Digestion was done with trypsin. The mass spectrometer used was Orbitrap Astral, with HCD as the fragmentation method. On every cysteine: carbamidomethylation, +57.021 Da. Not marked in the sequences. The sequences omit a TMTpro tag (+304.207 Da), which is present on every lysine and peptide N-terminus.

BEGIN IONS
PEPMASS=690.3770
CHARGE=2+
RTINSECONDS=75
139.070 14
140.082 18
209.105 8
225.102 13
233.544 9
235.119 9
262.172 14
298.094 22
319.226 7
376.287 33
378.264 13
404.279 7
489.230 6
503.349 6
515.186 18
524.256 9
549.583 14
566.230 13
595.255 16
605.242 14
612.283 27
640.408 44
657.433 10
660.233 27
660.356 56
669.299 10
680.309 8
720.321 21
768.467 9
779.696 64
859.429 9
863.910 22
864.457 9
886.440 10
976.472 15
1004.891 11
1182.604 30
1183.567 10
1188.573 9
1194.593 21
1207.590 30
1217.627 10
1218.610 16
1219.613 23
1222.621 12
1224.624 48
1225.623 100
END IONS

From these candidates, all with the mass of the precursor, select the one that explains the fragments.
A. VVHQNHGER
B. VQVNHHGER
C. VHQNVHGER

Answer: A
Matching b and y ions: 6 for A, 2 for B and 2 for C.

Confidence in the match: 98%
Assigned peaks: 612.283 (y5), 976.472 (y8), 404.279 (b1), 503.349 (b2), 640.408 (b3), 768.467 (b4), 595.255 (y5-NH3), 376.287 (a1)